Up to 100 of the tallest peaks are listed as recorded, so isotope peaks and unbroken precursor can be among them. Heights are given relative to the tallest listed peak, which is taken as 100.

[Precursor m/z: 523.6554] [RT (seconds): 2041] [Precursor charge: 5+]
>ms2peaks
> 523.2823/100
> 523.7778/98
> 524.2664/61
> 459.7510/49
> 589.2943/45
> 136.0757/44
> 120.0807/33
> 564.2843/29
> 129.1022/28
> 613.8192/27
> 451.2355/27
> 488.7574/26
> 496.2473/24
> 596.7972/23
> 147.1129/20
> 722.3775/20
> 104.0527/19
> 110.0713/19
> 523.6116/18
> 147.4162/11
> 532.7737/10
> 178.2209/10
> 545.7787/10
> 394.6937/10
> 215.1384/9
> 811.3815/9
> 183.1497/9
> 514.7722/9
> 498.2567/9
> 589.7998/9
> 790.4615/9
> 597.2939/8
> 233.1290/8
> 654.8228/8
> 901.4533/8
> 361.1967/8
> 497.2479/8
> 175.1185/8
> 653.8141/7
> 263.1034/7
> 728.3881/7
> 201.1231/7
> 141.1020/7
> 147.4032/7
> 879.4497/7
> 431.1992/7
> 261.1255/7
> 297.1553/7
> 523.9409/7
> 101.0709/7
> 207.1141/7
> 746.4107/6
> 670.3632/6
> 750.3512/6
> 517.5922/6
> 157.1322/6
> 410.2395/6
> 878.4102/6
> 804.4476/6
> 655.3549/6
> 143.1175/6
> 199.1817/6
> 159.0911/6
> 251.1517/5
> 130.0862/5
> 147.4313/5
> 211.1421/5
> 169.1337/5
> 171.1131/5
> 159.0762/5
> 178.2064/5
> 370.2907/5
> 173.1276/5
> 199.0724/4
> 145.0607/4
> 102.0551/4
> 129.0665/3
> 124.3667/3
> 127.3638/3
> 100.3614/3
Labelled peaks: 101.0709 [imm(Q)], 102.0551 [imm(E)], 104.0527 [imm(M)], 110.0713 [imm(H)], 136.0757 [imm(Y)], 159.0911 [imm(W)], 175.1185 [y1+], 199.0724 [b2-NH3+], 361.1967 [y2+], 394.6937 [b7++], 431.1992 [y6-NH3++], 451.2355 [b8++], 496.2473 [y7++], 498.2567 [y3+], 517.5922 [y12+++], 532.7737 [b9++], 545.7787 [y8++], 589.2943 [y9++], 589.7998 [y9++ isotope], 596.7972 [b10++], 597.2939 [b10++ isotope], 653.8141 [b11++], 654.8228 [y10++], 878.4102 [y6+], 901.4533 [b8+]
Suggested sequence: TNHHLANLYQNMSVLENHHWR
Chance of being right: 99%
Alternatives: none close
Mods: none
Molecular formula: C114H168N38O32S
Calculated monoisotopic mass: 2613.2408 Da
Error: -0.1 ppm
Explained intensity: 30%
Bonds covered: 12 of 20
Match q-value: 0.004
Order not shown by the fragments: T1-N7, E16-H18

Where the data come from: Synthetic tryptic peptides representing human proteins were made in pools of about 1,000 peptides and measured by LC-MS/MS. Runs differ by peptide pool and by fragmentation method (HCD, CID, ETD, EThCD), to build a spectral library for deep-learning spectrum prediction. Experimental condition: run type: standard; material: synthetic tryptic peptide pool. The instrument was Orbitrap Fusion ETD, and the fragmentation method was HCD. No biological sample was used; the peptides were synthesised.